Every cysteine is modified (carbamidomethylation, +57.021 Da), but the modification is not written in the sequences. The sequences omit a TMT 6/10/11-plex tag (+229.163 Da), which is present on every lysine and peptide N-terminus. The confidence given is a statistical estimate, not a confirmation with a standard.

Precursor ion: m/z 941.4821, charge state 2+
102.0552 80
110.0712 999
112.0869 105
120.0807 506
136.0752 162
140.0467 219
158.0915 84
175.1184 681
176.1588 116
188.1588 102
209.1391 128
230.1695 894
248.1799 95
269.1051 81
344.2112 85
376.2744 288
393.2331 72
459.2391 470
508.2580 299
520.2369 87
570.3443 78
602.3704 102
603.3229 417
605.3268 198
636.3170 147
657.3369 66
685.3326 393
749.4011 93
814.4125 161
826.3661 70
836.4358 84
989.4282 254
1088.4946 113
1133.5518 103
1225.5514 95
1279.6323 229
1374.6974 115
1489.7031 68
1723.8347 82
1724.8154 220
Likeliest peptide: YDQISQSLDWLER
Certainty: very strong
Mods: only the fixed ones
Error: +1.3 ppm
Protein match: Uncharacterized protein (NEMVEDRAFT_v1g239593, A7RNI4)
Fragment matches:
102.0552 80 imm(E)
110.0712 999 none
112.0869 105 imm(R-NH3)
120.0807 506 none
136.0752 162 imm(Y)
140.0467 219 none
158.0915 84 y1-NH3
175.1184 681 y1
176.1588 116 none
188.1588 102 none
209.1391 128 none
230.1695 894 tag ion
248.1799 95 none
269.1051 81 none
344.2112 85 none
376.2744 288 none
393.2331 72 b1
459.2391 470 none
508.2580 299 b2
520.2369 87 none
570.3443 78 none
602.3704 102 none
603.3229 417 y4
605.3268 198 none
636.3170 147 b3
657.3369 66 none
685.3326 393 none
749.4011 93 b4
814.4125 161 y6-NH3
826.3661 70 none
836.4358 84 b5
989.4282 254 none
1088.4946 113 none
1133.5518 103 y9
1225.5514 95 none
1279.6323 229 b9
1374.6974 115 y11
1489.7031 68 none
1723.8347 82 none
1724.8154 220 none

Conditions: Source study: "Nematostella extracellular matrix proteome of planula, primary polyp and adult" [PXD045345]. This sample is of Nematostella vectensis origin. The protease here was trypsin. Measured on Q Exactive.